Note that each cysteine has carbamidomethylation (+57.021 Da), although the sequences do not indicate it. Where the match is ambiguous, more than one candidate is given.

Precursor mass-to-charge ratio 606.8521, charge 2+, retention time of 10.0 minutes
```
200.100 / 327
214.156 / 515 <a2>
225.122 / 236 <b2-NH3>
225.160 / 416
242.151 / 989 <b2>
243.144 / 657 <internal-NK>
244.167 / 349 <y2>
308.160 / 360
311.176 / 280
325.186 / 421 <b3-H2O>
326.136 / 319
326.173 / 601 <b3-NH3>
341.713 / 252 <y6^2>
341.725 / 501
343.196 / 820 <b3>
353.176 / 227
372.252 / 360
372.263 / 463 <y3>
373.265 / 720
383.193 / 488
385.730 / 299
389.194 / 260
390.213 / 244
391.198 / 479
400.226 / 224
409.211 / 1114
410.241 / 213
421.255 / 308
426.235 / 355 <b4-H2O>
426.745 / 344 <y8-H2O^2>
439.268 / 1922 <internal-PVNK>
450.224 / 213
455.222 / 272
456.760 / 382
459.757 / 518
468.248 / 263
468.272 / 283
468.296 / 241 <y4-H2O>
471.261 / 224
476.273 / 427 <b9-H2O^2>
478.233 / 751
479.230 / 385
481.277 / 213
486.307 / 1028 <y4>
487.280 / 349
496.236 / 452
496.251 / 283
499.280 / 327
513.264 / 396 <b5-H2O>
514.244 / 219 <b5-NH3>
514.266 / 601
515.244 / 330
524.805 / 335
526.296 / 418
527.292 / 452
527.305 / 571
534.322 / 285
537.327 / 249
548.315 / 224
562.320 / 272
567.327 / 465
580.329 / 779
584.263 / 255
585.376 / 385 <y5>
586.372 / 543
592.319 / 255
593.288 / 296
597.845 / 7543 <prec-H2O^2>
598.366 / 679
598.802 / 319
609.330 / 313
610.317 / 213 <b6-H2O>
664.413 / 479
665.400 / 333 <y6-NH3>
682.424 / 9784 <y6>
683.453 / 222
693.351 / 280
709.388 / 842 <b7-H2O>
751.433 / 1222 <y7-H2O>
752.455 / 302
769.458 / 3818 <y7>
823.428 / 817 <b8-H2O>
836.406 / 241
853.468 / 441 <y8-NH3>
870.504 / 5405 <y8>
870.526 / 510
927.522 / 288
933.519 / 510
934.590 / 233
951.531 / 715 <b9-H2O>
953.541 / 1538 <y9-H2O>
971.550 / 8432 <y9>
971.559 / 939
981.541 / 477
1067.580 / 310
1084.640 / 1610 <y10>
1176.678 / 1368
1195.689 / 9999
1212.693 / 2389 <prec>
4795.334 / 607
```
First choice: QLTTSPVNKPK - 99%
Formula: C53H93N15O17
Theoretical neutral mass: 1211.6874 Da
Mass error: +1.9 ppm
Share of listed intensity explained: 60%
Observed mass: 1211.690 Da

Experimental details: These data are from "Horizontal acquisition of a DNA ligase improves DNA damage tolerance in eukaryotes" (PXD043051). The sample was prepared from Adineta vaga. Experimental condition: material: whole animal soluble protein extract. Protein digestion was performed with trypsin. The peptides were measured on timsTOF Pro.